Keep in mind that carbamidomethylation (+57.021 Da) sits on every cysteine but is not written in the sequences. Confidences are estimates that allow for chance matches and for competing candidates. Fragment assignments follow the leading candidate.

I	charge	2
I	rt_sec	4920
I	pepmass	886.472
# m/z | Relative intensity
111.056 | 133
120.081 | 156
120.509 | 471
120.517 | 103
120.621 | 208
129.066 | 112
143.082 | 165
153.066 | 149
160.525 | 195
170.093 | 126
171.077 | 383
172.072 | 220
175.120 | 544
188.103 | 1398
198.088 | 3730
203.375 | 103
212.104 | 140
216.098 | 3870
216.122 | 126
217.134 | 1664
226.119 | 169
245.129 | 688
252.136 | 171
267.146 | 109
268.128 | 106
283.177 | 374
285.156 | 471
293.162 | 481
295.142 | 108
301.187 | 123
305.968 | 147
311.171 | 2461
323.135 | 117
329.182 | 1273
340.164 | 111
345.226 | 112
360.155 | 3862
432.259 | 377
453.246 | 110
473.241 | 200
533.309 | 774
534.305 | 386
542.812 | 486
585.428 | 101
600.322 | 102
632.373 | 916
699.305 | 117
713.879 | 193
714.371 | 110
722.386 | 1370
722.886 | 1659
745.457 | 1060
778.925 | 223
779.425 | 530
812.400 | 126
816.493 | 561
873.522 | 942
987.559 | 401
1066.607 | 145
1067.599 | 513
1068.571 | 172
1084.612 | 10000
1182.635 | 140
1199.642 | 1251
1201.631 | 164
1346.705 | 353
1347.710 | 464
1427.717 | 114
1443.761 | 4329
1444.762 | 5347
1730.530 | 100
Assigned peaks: 175.120: y(1); 345.226: y(3); 432.259: y(4); 533.309: y(5); 632.373: y(6); 745.457: y(7); 816.493: y(8); 873.522: y(9); 987.559: y(10); 1084.612: y(11); 542.812: y(11)^2+; 1199.642: y(12); 600.322: y(12)^2+; 1346.705: y(13); 1443.761: y(14); 722.386: y(14)^2+; 778.925: y(15)^2+; 216.098: b(2); 329.182: b(3); 1427.717: b(14); 1066.607: y(11)-H2O; 713.879: y(14)-NH3^2+; 198.088: b(2)-H2O; 311.171: b(3)-H2O; 188.103: a(2); 301.187: a(3); 129.066: internal-GA; 172.072: internal-NG; 212.104: internal-PN; 217.134: internal-PF-CO; 245.129: internal-PF; 340.164: internal-PNGA; 360.155: internal-PFD; 453.246: internal-PNGAL; 473.241: internal-IPFD; 120.081: Imm-F; 722.886: y(14)^2+ 13C; 1347.710: y(13) 13C; 1444.762: y(14) 13C
Candidates, best first:
1) NTIPFDPNGALVTSGIR | 99%
Molecular formula: C78H126N22O25
Theoretical neutral mass: 1770.9264 Da
Matched intensity: 88%
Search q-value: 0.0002
Protein: Serine hydroxymethyltransferase (glyA, Q183G0)
Location: 342-358
Species: Clostridioides difficile
Precursor neutral mass: 1770.929 Da

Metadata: The sample was obtained from Clostridioides difficile 630. Sample conditions: strain: 630; material: spores; extract: total spore proteins, urea 8 M. Proteins were subjected to digestion with trypsin. The peptide ions were fragmented by HCD; the mass spectrometer was Q Exactive HF.